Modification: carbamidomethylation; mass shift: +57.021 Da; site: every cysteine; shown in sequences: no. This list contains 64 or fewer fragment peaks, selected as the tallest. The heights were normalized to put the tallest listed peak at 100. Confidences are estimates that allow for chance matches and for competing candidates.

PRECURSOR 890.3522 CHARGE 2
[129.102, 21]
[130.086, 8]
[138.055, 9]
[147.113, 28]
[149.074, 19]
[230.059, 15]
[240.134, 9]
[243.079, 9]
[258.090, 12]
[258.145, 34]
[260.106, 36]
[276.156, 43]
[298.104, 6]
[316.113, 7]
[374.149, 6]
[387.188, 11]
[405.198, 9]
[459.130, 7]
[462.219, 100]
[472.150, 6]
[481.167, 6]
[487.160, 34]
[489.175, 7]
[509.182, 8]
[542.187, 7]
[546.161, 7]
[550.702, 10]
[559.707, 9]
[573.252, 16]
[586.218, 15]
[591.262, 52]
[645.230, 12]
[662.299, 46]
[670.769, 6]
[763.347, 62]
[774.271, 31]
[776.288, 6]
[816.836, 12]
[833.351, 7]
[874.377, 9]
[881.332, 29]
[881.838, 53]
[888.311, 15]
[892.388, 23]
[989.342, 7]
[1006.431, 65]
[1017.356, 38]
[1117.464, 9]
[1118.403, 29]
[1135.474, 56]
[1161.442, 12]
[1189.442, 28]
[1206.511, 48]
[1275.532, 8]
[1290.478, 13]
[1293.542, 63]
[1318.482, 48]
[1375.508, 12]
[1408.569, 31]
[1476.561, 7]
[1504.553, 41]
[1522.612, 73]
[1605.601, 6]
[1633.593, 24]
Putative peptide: unassigned
Neutral mass: 1778.690 Da

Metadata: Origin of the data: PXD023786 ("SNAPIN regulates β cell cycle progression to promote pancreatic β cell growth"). Derived from Mus musculus. The study asks how SNAPIN promotes pancreatic beta cell growth. Flag-tagged SNAPIN or an empty vector was expressed in mouse Min6 beta cells and immunoprecipitated with Flag beads in triplicate, and the bound proteins were identified by LC-MS/MS to find SNAPIN-interacting proteins. Sample details: strain: Min6; material: pancreatic beta cell line cells; treatment: anti-Flag pull-down; extract: Flag immunoprecipitation eluate. enzyme=trypsin. Spectra were acquired by HCD fragmentation; the instrument was Orbitrap Fusion Lumos.